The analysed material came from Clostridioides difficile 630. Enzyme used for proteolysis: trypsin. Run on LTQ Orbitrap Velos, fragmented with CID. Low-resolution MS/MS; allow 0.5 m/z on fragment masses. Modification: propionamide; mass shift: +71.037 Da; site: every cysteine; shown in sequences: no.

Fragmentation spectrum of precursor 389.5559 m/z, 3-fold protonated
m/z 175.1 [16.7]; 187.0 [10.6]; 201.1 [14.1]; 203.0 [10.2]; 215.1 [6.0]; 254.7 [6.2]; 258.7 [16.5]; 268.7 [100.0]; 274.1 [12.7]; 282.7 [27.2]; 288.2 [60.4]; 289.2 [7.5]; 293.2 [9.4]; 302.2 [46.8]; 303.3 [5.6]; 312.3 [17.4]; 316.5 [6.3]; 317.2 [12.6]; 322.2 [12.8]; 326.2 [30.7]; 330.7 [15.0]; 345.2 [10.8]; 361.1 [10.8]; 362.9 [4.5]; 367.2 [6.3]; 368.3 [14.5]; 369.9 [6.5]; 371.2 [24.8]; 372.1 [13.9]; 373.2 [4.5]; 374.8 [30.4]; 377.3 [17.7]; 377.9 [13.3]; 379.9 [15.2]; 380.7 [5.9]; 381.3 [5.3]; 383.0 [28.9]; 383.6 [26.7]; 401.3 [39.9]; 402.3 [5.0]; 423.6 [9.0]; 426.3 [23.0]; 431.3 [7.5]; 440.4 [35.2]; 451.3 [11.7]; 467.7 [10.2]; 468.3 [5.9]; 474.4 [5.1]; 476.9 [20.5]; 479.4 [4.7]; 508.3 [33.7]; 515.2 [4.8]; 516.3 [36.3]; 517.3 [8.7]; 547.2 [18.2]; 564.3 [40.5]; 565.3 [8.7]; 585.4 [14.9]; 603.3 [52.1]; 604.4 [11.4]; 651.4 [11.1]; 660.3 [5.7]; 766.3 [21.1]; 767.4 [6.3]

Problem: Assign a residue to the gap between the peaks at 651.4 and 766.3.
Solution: It works out to 114.9, which fits aspartate (D) (residue mass 115.0).

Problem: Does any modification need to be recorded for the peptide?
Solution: None to report.

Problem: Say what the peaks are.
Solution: 175.1 is y1, 288.2 is y2, 401.3 is y3, 201.1 is y3++, 516.3 is y4, 258.7 is y4++, 603.3 is y5, 302.2 is y5++, 476.9 is y8++, 215.1 is b2, 451.3 is b4, 564.3 is b5, 282.7 is b5++, 651.4 is b6, 326.2 is b6++, 766.3 is b7, 440.4 is b8++, 585.4 is y5-H2O, 317.2 is b6-H2O++, 374.8 is b7-H2O++, 431.3 is b8-H2O++, 187.0 is a2, 402.3 is y3 iso1, 517.3 is y4 iso1, 565.3 is b5 iso1, 604.4 is y5 iso1, 767.4 is b7 iso1

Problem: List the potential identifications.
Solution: DVHVISDLLR 99%